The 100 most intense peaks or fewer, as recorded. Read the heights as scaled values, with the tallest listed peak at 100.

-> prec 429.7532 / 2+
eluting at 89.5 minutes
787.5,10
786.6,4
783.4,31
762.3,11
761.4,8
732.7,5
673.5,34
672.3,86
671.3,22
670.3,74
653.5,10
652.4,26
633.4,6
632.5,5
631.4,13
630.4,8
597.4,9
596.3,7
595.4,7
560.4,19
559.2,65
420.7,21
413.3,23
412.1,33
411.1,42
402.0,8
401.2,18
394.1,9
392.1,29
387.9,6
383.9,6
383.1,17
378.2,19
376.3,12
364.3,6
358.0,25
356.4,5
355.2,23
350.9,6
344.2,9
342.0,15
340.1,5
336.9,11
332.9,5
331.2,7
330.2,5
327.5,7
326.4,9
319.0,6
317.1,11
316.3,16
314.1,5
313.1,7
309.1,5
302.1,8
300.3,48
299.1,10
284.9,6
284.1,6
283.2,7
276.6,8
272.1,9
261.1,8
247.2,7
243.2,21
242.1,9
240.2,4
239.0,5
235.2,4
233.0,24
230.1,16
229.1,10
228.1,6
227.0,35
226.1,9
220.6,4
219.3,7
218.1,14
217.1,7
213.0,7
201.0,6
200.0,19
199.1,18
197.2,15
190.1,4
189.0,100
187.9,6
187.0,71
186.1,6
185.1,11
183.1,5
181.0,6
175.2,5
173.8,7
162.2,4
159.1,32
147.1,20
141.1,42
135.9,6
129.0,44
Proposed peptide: ADLEKILG
Match confidence: almost certain
Mods: none
Molecular formula: C38H67N9O13
Precursor mass error: +7.0 ppm
Bond coverage: 6 of 7
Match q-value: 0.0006
Protein: Adenylate kinase (adk, P69442)
Position in protein: 207-214
Order taken from the database: E4-K5
Fragment matches: {"159.1": "a2+", "187.0": "b2+", "189.0": "y2+", "272.1": "a3+", "300.3": "b3+", "302.1": "y3+", "394.1": "y7++", "411.1": "b4-H2O+", "420.7": "parent-H2O++", "559.2": "y5+", "670.3": "b6+", "671.3": "b6+ isotope", "672.3": "y6+", "673.5": "y6+ isotope", "783.4": "b7+", "787.5": "y7+"}

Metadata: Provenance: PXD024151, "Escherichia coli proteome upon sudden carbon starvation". The sample analysed here came from Escherichia coli. The study compares the proteome of Escherichia coli in exponential growth in LB with cells that were suddenly shifted to carbon-free M9 salts for 4 hours. Each condition has two biological replicates, analysed label-free. Sample conditions: material: cells. Proteolysis was carried out with trypsin. MS2 spectra: CID, acquired on LTQ Orbitrap Elite. Fragment m/z values are accurate only to about 0.5.